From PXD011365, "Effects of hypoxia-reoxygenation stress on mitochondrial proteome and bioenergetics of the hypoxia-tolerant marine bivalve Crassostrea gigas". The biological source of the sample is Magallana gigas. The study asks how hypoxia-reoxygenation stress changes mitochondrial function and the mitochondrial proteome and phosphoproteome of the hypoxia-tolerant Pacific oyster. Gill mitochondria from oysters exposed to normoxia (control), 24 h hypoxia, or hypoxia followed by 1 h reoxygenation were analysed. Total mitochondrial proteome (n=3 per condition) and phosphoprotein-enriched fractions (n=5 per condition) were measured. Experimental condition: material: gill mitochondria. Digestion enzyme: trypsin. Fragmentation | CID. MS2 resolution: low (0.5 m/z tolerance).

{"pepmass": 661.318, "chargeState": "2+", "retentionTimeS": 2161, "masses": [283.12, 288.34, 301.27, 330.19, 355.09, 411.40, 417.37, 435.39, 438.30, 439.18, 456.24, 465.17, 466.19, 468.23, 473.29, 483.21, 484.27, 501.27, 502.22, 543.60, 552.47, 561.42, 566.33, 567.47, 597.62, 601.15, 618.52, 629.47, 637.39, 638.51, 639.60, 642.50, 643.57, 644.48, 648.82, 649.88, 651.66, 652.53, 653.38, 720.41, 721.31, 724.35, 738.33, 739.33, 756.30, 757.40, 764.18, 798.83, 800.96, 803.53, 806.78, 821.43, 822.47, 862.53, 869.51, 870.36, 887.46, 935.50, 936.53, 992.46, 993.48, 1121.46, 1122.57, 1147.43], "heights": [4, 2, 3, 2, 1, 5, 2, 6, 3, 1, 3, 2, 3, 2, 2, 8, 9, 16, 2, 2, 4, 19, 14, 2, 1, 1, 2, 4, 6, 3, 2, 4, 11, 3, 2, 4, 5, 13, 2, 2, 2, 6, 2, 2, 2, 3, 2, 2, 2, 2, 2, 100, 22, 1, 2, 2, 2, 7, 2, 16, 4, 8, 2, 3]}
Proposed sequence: SIEGNPSAMM[+15.9949]IR
Confidence in the match: very strong
Also possible: none
PTMs: oxidation on M10; Elemental formula: C53H92N16O19S2; Intensity explained: 76%; Observed mass: 1320.621 Da; Order not fixed by the main ion series: S1-I2
Matched peaks: 288.34 y2 | 330.19 b3 | 411.40 y7^2 | 435.39 y3 | 468.23 y8^2 | 473.29 a5 | 483.21 b5-18 | 484.27 b5-17 | 501.27 b5 | 502.22 b5 13C | 561.42 y10^2 | 566.33 y4 | 567.47 y4 13C | 637.39 y5 | 638.51 y5 13C | 652.53 prec-18^2 | 724.35 y6 | 738.33 b8-18 | 739.33 b8-17 | 756.30 b8 | 821.43 y7 | 822.47 y7 13C | 887.46 b9 | 935.50 y8 | 936.53 y8 13C | 992.46 y9 | 993.48 y9 13C | 1121.46 y10 | 1122.57 y10 13C | 1147.43 b11